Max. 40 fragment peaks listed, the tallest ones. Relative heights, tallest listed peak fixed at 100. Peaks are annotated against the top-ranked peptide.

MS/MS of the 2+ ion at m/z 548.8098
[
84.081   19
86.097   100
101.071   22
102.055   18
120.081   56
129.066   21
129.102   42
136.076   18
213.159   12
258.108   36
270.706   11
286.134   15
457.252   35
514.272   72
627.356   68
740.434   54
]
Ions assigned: 86.10 [immonium L/I] | 101.07 [a2] | 102.06 [immonium E] | 129.07 [b2] | 213.16 [int VL] | 258.11 [b3] | 457.25 [y4] | 514.27 [y5] | 627.36 [y6] | 740.43 [y7]
Likeliest peptide: GAEVLLGPGQR [high]
Elemental formula: C47H81N15O15; Error: +1.3 ppm; Bond coverage: 6 of 10; From protein: FAD dependent oxidoreductase domain-containing protein (CHLRE_16g690767v5, A0A2K3CW93); Location: 154-164; Protein's organism: Chlamydomonas reinhardtii

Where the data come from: Origin (species): Chlamydomonas reinhardtii. The sample: material: soluble secretome of mating gametes; extract: SDS-PAGE gel slice, tryptic digest. Digest: trypsin. The experiment used Orbitrap Fusion as its mass spectrometer.